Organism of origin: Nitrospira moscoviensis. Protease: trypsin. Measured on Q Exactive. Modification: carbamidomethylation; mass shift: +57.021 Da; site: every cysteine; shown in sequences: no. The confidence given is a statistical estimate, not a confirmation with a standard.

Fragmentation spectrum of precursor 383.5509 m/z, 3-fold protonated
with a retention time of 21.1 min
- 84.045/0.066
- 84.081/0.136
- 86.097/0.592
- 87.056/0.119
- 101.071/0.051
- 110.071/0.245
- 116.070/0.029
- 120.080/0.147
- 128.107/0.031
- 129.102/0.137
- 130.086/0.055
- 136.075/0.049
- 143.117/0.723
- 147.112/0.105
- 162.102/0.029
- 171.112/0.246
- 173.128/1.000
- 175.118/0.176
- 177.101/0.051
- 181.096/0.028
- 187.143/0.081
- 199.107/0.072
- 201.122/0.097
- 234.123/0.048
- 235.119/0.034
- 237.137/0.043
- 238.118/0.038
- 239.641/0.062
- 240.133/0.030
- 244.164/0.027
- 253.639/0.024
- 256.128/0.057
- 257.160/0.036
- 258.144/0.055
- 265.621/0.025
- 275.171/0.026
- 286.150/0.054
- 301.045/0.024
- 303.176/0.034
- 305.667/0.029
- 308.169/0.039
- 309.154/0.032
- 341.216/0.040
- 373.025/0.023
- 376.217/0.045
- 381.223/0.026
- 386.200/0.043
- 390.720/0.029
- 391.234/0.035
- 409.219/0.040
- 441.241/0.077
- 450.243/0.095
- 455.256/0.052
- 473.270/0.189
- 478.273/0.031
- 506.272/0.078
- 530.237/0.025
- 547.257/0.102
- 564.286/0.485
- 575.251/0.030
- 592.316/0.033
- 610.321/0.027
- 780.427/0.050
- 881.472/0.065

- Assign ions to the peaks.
  147.112 = y1, 275.171 = y2, 376.217 = y3, 473.270 = y4, 237.137 = y4++, 610.321 = y5, 305.667 = y5++, 780.427 = y7, 390.720 = y7++, 881.472 = y8, 441.241 = y8++, 171.112 = b2, 129.102 = y1-H2O, 130.086 = y1-NH3, 257.160 = y2-H2O, 258.144 = y2-NH3, 455.256 = y4-H2O, 592.316 = y5-H2O, 143.117 = a2, 181.096 = int. PT-H2O, 199.107 = int. PT, 235.119 = int. HP, 238.118 = int. PTG-H2O, 256.128 = int. PTG, 308.169 = int. GLH, 409.219 = int. TGLH, 506.272 = int. PTGLH, 84.045 = imm. Q-NH3, 84.081 = imm. K-NH3, 86.097 = imm. L/I, 101.071 = imm. Q, 110.071 = imm. H

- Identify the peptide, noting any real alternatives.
  GIPTGLHPTQK (high, 99%)

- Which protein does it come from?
  DNA gyrase subunit B (gyrB, A0A0K2G792), residues 86 to 96.

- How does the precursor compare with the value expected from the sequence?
  Theoretical m/z 383.5523; mass error -3.6 ppm.

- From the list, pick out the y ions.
  y1, y2, y3, y4, y5, y7 and y8.